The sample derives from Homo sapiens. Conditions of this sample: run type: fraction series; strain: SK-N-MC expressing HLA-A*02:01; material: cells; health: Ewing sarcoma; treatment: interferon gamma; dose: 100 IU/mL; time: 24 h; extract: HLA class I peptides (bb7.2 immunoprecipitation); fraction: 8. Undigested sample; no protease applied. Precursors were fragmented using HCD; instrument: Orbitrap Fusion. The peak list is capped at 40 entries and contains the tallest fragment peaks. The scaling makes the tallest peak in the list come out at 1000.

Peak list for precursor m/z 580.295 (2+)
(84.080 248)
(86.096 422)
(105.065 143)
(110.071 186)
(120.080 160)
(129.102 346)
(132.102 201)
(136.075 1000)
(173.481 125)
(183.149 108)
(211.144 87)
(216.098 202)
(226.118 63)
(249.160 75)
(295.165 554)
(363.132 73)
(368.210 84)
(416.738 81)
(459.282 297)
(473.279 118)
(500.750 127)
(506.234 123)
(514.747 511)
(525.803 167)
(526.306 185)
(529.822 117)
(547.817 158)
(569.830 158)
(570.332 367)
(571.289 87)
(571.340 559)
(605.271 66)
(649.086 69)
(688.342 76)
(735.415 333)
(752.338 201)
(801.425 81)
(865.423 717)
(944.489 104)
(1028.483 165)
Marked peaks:
mz,ion
84.08,imm K-NH3
86.10,imm L/I
120.08,imm F
132.10,y1
136.08,imm Y
216.10,b2
295.17,y2
363.13,b3
506.23,b8-NH3^2
514.75,b8^2
571.29,p-H2O^2
605.27,b5
688.34,b6-CH4SO
752.34,b6
801.43,b7-CH4SO
865.42,b7
944.49,y7
1028.48,b8
Peptide call: SQM[Oxidation]NKFLYL (0.99)
PTMs: oxidation on M3; Monoisotopic mass: 1158.5743 Da; Share of listed intensity explained: 56%; Bond coverage: 6 of 8; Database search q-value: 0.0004; Source protein: Autophagy-related protein 2 homolog B (ATG2B, Q96BY7); Residues: 1657-1665; Stretches of unproven order: S1-Q2, N4-K5